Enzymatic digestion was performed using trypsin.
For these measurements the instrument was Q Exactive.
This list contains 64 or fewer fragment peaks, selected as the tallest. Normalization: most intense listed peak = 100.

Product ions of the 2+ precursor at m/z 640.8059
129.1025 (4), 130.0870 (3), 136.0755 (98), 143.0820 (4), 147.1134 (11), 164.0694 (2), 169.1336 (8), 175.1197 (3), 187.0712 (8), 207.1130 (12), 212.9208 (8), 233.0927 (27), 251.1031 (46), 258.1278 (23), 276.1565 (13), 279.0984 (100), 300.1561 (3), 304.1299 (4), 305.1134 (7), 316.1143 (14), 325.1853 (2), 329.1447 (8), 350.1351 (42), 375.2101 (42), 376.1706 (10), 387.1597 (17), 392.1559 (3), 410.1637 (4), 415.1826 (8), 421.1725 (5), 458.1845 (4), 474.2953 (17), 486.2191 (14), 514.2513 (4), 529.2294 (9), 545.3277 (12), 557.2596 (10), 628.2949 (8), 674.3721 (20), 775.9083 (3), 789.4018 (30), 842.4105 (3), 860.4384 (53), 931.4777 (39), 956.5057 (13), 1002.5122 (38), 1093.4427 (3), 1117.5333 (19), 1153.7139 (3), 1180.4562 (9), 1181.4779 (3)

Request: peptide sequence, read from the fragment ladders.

The 2+ precursor ion, m/z 640.8059, has neutral mass 1279.597 Da.

y series, C-terminal end first, starting from the mass of water plus a proton (19.018):
y1 147.1134: +128.0956 = K
y2 276.1565: +129.0431 = E
y4 474.2953: +198.1388 = tentatively V + V
y5 545.3277: +71.0324 = A
y6 674.3721: +129.0444 = E
y7 789.4018: +115.0297 = D
y8 860.4384: +71.0366 = A
y9 931.4777: +71.0393 = A
y10 1002.5122: +71.0345 = A
y11 1117.5333: +115.0211 = D
Taking the last y ion from MH+ leaves 163.07 = Y

Series: b; read from: N-terminus; start: a proton (1.007):
b2 279.0984: +278.0911 = a gap (could be D + Y, or F + M, or M + M(+15.99), in either order)
b3 350.1351: +71.0367 = A
b4 421.1725: +71.0374 = A

Sequence with mass gaps: YDAAADEA[198.1388 Da]EK.

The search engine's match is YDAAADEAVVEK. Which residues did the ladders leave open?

The gap of 198.1388 is VV, calculated 198.137.
Peptide mass: 1279.593 Da (calculated).

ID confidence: very high, 99%
Annotation: 279.0984 is b2, 136.0755 is Y immonium, 860.4384 is y8, 251.1031 is a2, 350.1351 is b3, 931.4777 is y9, 1002.5122 is y10, 789.4018 is y7, 674.3721 is y6, 1117.5333 is y11, 474.2953 is y4, 316.1143 is int. ADE, 276.1565 is y2, 545.3277 is y5, 147.1134 is y1, 415.1826 is int. DEAV, 187.0712 is int. DA, 329.1447 is int. DAAA, 421.1725 is b4, 129.1025 is y1-H2O, 143.0820 is int. AA, 130.0870 is y1-NH3, 300.1561 is int. EAV